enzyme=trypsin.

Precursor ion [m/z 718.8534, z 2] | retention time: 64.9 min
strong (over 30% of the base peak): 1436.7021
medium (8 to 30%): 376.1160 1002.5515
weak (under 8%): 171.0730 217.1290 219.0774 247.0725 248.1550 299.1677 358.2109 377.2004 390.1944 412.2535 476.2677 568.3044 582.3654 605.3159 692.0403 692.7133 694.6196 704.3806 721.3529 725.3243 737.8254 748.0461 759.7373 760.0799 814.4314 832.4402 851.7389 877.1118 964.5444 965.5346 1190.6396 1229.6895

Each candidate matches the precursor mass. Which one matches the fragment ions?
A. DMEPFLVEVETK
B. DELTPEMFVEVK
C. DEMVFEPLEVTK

Candidate A: DMEPFLVEVETK. Looking at matched b and y ions, we get 8 for A, 0 for B and 2 for C.

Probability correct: 99%
Assigned peaks:
377.20	y3+
476.27	y4+
605.32	y5+
704.38	y6+
964.54	y8+
1190.64	y10+
247.07	b2+
376.12	b3+
219.08	a2+
1436.70	precursor+
358.21	internal PFL